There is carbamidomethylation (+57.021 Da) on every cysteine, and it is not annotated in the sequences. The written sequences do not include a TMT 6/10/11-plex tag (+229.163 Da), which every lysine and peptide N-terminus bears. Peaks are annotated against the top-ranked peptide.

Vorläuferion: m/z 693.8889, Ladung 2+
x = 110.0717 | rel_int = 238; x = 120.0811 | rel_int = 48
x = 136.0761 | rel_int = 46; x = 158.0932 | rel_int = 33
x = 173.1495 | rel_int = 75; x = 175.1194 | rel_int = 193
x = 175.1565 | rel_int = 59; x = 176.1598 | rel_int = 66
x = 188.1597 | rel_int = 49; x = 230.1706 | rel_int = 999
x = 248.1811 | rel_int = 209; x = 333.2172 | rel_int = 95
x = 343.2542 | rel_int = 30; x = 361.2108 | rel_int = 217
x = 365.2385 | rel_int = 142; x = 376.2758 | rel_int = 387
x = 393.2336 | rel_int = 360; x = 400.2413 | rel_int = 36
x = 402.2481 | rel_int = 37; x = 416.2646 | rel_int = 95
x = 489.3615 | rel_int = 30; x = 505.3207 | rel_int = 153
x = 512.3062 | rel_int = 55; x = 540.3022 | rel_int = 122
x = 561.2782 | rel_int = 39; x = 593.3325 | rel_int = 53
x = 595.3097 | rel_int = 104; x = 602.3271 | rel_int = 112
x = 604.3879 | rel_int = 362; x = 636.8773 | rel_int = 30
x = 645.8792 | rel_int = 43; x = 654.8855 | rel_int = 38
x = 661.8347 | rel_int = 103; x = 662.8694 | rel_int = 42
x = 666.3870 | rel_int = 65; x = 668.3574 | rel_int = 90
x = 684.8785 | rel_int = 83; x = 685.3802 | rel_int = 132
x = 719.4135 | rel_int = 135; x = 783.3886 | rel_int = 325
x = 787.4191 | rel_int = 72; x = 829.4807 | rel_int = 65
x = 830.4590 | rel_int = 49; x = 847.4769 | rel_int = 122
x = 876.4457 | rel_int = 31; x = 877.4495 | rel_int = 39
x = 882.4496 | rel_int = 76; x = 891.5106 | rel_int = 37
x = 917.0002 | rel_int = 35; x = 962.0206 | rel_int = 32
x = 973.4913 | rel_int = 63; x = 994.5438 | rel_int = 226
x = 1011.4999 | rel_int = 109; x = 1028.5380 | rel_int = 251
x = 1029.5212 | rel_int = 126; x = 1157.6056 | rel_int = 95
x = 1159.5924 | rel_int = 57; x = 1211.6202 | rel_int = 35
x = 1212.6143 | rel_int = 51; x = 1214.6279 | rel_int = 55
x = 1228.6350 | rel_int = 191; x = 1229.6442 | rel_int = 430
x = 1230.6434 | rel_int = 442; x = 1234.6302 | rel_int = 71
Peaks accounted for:
120.08	immonium F
136.08	immonium Y
230.17	intact tag
365.24	a(1)+
376.28	y(1)+
393.23	b(1)+
505.32	y(2)+
512.31	a(2)+
540.30	b(2)+
604.39	y(3)+
668.36	b(3)+
684.88	precursor-H2O++
685.38	precursor-NH3++
719.41	y(4)+
783.39	b(4)+
847.48	y(5)+
882.45	b(5)+
994.54	y(6)+
1011.50	b(6)+
Shortlist:
  YFQDVEK (0.99)
Modified residues: only the fixed ones
Calculated monoisotopic mass: 1385.7597 Da
Mass error: +2.6 ppm
Explained intensity: 48%
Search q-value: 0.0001
Source protein: Trafficking protein particle complex subunit 12 (Trappc12, D3ZE49)
Residues: 665-671
Protein's organism: Rattus norvegicus
Probably co-isolated: MPITDADQIR (2+, m/z 694.88): y(1)+ 175.12, y(3)+ 416.26, y(5)+ 602.33, b(5)+ 787.42, b(7)+ 973.49, y(9)+ 1028.54, b(9)+ 1214.63

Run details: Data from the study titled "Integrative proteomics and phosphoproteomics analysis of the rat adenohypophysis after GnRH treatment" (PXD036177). Taxonomy: Rattus norvegicus. Conditions of this sample: material: adenohypophysis; multiplexed conditions: negative control and GnRH (gonadorelin) treated. For digestion, trypsin was used. The mass spectrometer used was Q Exactive HF, with HCD as the fragmentation method.